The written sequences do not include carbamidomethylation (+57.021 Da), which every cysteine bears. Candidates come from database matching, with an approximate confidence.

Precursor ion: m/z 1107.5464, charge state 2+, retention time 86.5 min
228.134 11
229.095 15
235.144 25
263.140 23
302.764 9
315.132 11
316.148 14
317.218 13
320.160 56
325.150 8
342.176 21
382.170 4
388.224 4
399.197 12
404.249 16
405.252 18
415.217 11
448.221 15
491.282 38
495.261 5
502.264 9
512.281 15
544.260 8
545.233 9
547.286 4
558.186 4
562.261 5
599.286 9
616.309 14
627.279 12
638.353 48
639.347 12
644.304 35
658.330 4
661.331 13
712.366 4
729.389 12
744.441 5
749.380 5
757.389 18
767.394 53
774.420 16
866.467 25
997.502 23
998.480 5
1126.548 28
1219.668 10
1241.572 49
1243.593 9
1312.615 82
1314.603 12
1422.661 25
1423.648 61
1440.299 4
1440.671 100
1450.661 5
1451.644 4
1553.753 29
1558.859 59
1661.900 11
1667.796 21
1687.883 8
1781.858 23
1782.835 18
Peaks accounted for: int LN (228.134); int NN (229.095); a2 (235.144); b2 (263.140); int QAD (315.132); y3 (317.218); b3 (320.160); int LNN (342.176); int GLNN (399.197); y4 (404.249); int YGLN (448.221); y5 (491.282); b5 (547.286); y6 (638.353); b6-17 (644.304); b6 (661.331); y7-18 (749.380); b7-17 (757.389); y7 (767.394); b7 (774.420); y8 (866.467); y9 (997.502); y10 (1126.548); y11 (1241.572); y12 (1312.615); y13-18 (1422.661); y13-17 (1423.648); y13 (1440.671); y14 (1553.753); y15 (1667.796); y16 (1781.858)
Peptide matches:
1) VYGLNNIQADEMVEFSSGLK - very high
Modified residues: none; Chemical formula: C97H152N24O33S; Error: +4.9 ppm; Backbone bonds with an ion: 16 of 19; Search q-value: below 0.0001; Source protein: ATP synthase subunit alpha, mitochondrial (blw, P35381); Position in protein: 83-102; Organism: Drosophila melanogaster; Order not shown by the fragments: V1-Y2, G18-K20

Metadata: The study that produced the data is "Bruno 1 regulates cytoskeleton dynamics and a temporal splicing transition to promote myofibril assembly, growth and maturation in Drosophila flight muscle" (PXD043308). organism=Drosophila melanogaster. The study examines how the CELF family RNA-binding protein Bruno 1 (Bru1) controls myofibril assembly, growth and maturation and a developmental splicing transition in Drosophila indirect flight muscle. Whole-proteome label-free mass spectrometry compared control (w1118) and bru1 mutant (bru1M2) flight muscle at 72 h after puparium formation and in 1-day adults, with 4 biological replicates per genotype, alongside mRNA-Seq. The peptides result from digestion with trypsin. MS instrument: Q Exactive HF | fragmentation: HCD.